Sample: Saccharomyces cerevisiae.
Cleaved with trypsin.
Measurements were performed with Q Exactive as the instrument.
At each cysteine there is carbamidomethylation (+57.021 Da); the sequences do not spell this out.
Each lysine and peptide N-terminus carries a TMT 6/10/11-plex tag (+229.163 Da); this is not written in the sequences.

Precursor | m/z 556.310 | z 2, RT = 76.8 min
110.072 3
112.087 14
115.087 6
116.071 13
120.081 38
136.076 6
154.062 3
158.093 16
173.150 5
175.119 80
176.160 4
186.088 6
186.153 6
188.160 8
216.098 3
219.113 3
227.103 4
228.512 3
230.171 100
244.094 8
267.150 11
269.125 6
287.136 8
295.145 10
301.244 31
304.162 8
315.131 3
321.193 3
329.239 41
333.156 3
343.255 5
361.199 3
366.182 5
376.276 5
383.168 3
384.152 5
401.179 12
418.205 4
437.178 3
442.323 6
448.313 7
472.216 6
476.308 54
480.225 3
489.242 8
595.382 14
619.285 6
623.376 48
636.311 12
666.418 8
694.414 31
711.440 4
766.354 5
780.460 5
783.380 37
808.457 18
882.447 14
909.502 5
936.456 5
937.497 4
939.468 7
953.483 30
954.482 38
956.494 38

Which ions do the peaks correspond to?
175.119 -> y1 +R, 304.162 -> y2 +E, 418.205 -> y3 +N, 489.242 -> y4 +A, 636.311 -> y5 +F, 783.380 -> y6 +F, 329.239 -> b1 +V, 476.308 -> b2 +F, 623.376 -> b3 +F, 694.414 -> b4 +A, 808.457 -> b5 +N, 937.497 -> b6 +E, 158.093 -> y1-NH3, 287.136 -> y2-NH3, 401.179 -> y3-NH3, 472.216 -> y4-NH3, 619.285 -> y5-NH3, 766.354 -> y6-NH3, 301.244 -> a1, 448.313 -> a2, 595.382 -> a3, 666.418 -> a4, 780.460 -> a5, 909.502 -> a6, 186.088 -> int AN, 216.098 -> int NE-CO, 219.113 -> int FA, 244.094 -> int NE, 267.150 -> int FF-CO, 295.145 -> int FF, 315.131 -> int ANE, 333.156 -> int FAN, 366.182 -> int FFA, 480.225 -> int FFAN, 112.087 -> imm. R-NH3, 120.081 -> imm. F, 230.171 -> cleaved tag

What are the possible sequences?
VFFANER - 99%

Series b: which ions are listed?
b1, b2, b3, b4, b5 and b6.

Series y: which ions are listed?
y1, y2, y3, y4, y5 and y6.

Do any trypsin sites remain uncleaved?
Missed cleavages: none.

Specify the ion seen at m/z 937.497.
Identity of m/z 937.497: b6 - the first 6 residues (VFFANE), charge 1+.